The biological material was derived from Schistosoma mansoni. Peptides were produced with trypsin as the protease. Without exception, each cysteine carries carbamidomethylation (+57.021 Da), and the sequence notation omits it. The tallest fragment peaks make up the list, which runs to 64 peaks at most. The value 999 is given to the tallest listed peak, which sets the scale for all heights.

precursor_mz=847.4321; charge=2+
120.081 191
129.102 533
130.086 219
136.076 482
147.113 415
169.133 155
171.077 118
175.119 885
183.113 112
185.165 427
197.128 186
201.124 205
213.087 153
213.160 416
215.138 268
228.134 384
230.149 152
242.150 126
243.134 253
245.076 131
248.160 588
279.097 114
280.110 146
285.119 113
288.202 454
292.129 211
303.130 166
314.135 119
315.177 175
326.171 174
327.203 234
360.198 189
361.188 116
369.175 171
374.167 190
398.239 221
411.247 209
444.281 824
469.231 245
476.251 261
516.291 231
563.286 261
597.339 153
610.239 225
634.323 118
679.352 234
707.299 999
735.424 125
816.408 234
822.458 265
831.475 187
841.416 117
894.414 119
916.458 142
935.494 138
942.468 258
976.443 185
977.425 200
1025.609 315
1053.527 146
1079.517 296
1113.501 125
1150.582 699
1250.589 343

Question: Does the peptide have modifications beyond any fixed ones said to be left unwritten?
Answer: No reportable modification.

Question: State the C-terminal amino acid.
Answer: Lysine (K)

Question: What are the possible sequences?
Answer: VLETTPHDELDPVTK
Confidence: secure

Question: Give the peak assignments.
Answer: {"y(1)-H2O": 129.102, "y(1)-NH3": 130.086, "y(1)": 147.113, "a(2)": 185.165, "b(2)": 213.160, "y(2)-H2O": 230.149, "y(2)": 248.160, "internal LDP": 326.171, "y(4)": 444.281, "internal PHDELD": 707.299, "y(8)": 916.458, "y(9)": 1053.527, "y(10)": 1150.582, "b(11)": 1250.589}

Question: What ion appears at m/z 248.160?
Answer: m/z 248.160 is y(2): the last 2 residues (TK), charge 1+.